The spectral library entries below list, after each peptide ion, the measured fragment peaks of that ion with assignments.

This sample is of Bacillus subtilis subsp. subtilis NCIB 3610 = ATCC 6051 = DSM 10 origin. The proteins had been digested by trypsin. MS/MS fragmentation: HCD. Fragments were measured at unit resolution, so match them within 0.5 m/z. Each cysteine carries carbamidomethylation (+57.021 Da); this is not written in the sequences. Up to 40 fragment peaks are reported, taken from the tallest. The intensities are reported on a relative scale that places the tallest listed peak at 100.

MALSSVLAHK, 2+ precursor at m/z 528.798
> 203.08[31] = b2
> 216.13[31]
> 217.10[77]
> 218.11[29]
> 223.21[33]
> 234.12[100]
> 235.18[37]
> 251.10[65]
> 252.11[32]
> 267.18[40]
> 284.15[63] = y2
> 304.18[37]
> 322.15[32]
> 323.15[25]
> 333.23[59]
> 334.24[32]
> 338.56[27]
> 355.18[24] = y3
> 357.21[24]
> 364.20[30]
> 365.19[24]
> 382.13[62]
> 383.10[60]
> 384.14[56]
> 444.25[33]
> 445.18[26]
> 446.26[29]
> 447.24[25]
> 495.13[28]
> 497.17[32]
> 509.05[24]
> 511.16[25]
> 567.27[41] = y5
> 568.26[40]
> 593.48[27]
> 634.32[32]
> 635.29[25]
> 741.14[43] = y7
> 762.23[60]
> 854.44[24] = y8
Posterior probability: 0.98

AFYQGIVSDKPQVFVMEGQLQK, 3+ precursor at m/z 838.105
> 219.15[63] = b2
> 226.13[45]
> 244.11[33]
> 258.16[31]
> 275.22[27] = y2
> 292.11[76]
> 292.98[19]
> 299.21[20]
> 325.13[19]
> 331.11[23]
> 337.28[17]
> 349.13[27]
> 353.17[21]
> 382.03[24] = b3
> 388.22[22] = y3
> 399.20[16]
> 472.12[17]
> 485.37[19]
> 547.17[20]
> 556.16[17] = y5-NH3
> 567.32[24] = b5
> 573.23[44] = y5
> 574.20[18] = y5 isotope
> 591.00[18]
> 655.37[23]
> 702.34[42] = y6
> 766.72[29] = y13++
> 824.41[16] = y14++
> 833.24[43] = y7
> 834.43[32]
> 867.70[38] = y15++
> 917.05[40] = y16++
> 917.89[21]
> 932.39[34] = y8
> 974.15[18]
> 1002.41[100] = y18++
> 1057.80[18]
> 1058.63[23]
> 1079.49[29] = y9
> 1080.50[25] = y9 isotope
Posterior probability: 0.99